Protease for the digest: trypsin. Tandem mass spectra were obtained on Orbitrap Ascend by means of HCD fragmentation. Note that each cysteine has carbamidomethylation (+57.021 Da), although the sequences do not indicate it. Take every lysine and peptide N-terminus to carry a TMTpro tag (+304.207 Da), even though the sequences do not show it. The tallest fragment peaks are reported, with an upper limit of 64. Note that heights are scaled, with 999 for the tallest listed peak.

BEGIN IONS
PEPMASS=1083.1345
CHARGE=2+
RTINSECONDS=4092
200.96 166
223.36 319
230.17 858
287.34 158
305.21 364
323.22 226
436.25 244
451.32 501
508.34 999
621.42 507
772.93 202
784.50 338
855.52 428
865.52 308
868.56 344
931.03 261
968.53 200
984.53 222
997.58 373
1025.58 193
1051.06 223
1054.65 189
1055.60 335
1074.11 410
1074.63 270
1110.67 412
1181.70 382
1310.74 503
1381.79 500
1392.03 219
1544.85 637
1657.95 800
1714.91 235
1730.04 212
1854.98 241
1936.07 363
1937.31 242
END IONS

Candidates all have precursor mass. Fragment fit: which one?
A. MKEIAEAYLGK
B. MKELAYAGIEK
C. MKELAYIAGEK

The answer is A. Matching b and y ions: 18 for A, 9 for B and 9 for C.

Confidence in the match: confident
Annotated peaks:
  451.32 y1
  508.34 y2
  621.42 y3
  784.50 y4
  855.52 y5
  1055.60 y7
  1730.04 y10
  865.52 y10++
  436.25 b1
  868.56 b2
  997.58 b3
  1110.67 b4
  1181.70 b5
  1310.74 b6
  1381.79 b7
  1544.85 b8
  772.93 b8++
  1657.95 b9
  1074.63 p-NH3++
  305.21 intact tag